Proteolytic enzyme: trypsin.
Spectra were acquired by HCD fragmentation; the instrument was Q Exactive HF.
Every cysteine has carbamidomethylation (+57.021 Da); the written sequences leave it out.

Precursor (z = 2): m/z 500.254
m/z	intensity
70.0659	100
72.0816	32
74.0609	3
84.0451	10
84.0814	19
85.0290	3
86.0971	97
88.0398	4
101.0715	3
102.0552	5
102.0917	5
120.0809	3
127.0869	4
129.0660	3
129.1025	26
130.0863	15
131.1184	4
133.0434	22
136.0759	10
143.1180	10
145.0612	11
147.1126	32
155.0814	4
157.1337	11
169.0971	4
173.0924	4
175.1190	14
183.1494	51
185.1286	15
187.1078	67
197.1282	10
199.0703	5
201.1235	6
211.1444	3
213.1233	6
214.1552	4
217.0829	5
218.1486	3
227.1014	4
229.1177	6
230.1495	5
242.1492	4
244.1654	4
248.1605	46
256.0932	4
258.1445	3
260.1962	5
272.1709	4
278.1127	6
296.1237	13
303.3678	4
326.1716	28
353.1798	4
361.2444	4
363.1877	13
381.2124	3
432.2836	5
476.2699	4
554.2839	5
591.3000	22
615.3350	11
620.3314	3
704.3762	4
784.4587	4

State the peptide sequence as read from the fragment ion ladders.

The precursor has m/z 500.254 and charge 2+, which gives a neutral mass of 998.493 Da.

In the y series, reading runs from the C-terminus and begins at water plus a proton (19.018):
y1 147.1126: +128.0948 = K
y2 248.1605: +101.0479 = T
y3 363.1877: +115.0272 = D
y4 476.2699: +113.0822 = L/I
y5 591.3000: +115.0301 = D
y6 704.3762: +113.0762 = L/I
MH+ - last y ion: 295.12 = a gap of unknown composition

b ladder (N-terminus first), start = proton (1.007):
b(n) 199.0703: +198.0630 = a gap of unknown composition
b(n) 296.1237: +97.0534 = P

Result: [198.0630]PLDLDTK, incomplete where a mass is shown. Mass does not tell L from I, so L stands for either.

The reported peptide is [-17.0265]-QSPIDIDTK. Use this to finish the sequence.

198.0630 Da is [-17.0265]-QS, whose residues add up to 198.064.
Peptide mass: 998.492 Da (calculated).

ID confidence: very high
Matched peaks: 70.07: imm. P | 74.06: imm. T | 84.05: a1+ | 84.08: imm. K-NH3 | 86.10: imm. L/I | 88.04: imm. D | 101.07: imm. Q | 129.10: y1-H2O+ | 130.09: y1-NH3+ | 147.11: y1+ | 183.15: int(PI-CO) | 199.07: b2+ | 201.12: int(ID-CO) | 211.14: int(PI) | 217.08: int(DT) | 229.12: int(ID) | 230.15: y2-H2O+ | 248.16: y2+ | 278.11: b3-H2O+ | 296.12: b3+ | 326.17: int(PID) | 363.19: y3+ | 476.27: y4+ | 554.28: int(PIDID) | 591.30: y5+ | 704.38: y6+